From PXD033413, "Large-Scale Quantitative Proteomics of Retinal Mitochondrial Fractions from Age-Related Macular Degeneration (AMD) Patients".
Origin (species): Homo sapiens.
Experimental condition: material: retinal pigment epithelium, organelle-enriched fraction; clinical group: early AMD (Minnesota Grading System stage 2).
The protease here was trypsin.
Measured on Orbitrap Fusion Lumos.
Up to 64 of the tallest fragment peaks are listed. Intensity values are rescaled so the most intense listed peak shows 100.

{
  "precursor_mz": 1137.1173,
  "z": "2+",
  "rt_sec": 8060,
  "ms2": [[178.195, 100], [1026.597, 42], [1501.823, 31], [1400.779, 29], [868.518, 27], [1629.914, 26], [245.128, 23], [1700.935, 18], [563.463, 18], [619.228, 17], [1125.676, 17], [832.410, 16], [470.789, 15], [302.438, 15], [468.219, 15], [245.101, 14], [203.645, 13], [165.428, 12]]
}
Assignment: AVIGMTAGATGAFVGTPAEVALIR
Probability: 0.90
Modifications: none
Elemental formula: C101H169N27O30S
Monoisotopic mass: 2272.2249 Da
Precursor mass error: -2.2 ppm
Share of listed intensity explained: 42%
Species: Homo sapiens
Residues whose order the peaks leave open: A1-T6, G8-A9, G11-F13, G15-T16, P17-R24
Labelled peaks:
ion	m/z
y8	868.518
y10	1026.597
y11	1125.676
y14	1400.779
y15	1501.823
y17	1629.914
y18	1700.935